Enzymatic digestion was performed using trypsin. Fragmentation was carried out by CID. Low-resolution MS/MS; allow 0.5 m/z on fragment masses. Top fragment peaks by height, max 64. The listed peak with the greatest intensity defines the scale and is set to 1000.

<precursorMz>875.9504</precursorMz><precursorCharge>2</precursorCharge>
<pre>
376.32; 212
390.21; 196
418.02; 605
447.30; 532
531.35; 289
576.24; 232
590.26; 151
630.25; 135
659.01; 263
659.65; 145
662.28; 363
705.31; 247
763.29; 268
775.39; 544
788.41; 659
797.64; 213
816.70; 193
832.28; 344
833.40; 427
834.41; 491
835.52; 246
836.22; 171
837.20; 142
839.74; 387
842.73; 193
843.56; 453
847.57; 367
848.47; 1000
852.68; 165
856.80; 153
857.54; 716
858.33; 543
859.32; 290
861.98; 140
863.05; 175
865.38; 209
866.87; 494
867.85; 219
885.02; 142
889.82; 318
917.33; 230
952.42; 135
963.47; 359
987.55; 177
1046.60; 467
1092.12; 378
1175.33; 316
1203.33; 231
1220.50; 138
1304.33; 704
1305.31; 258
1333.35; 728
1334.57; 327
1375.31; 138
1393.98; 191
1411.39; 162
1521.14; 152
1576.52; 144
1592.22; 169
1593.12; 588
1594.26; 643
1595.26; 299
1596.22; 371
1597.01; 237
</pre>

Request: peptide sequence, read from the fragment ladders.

Precursor at m/z 875.9504 and 2+, hence neutral mass 1749.886 Da.

y-ion ladder, read starting at the C-terminus, from H2O plus a proton (19.018):
y1 376.32: +357.30 = K(+229.16)
y2 447.30: +70.98 = A
y3 576.24: +128.94 = E
y4 705.31: +129.07 = E
y5 834.41: +129.10 = E
y6 963.47: +129.06 = E
y8 1220.50: +257.03 = a gap that may be A + W, or C(+57.02) + P, or E + Q, or R + T (this step gives no order)
y9 1333.35: +112.85 = L/I
Last y ion to whole peptide (MH+): 417.54 = a gap that may be G + M, or S + T, after taking off the terminal +229.16 (this step gives no order)

Series: b; read from: N-terminus; start: a proton (1.007):
b? 531.35: +530.34 = a gap that may be D + W, after taking off the terminal +229.16 (this step gives no order)
b? 788.41: +257.06 = a gap that may be A + W, or C(+57.02) + P, or E + Q, or R + T (this step gives no order)
b? 917.33: +128.92 = E
b? 1046.60: +129.27 = E
b? 1175.33: +128.73 = E
b? 1304.33: +129.00 = E
From the last b ion up to MH+ less water: 428.55 = a gap that may be A + K(+229.16) (this step gives no order)

What the steps support is <417.54>L<257.06>EEEEAK[TMT6plex]; they leave the rest open. Each L may be isoleucine.

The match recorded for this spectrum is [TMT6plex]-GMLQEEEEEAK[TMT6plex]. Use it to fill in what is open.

Gap 417.54 -> [TMT6plex]-GM (417.225)
Gap 257.06 -> QE (257.101)
Total: 1749.886 Da calculated, 1749.886 Da from the precursor.

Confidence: 0.99
Assignments:
376.32,y1
447.30,y2
576.24,y3
705.31,y4
834.41,y5
963.47,y6
1220.50,y8
1333.35,y9
531.35,b3
788.41,b5
917.33,b6
1046.60,b7
1175.33,b8
1304.33,b9
390.21,a2
418.02,b2 or y5^2+
866.87,precursor-H2O^2+
835.52,y5 isotope
1305.31,b9 isotope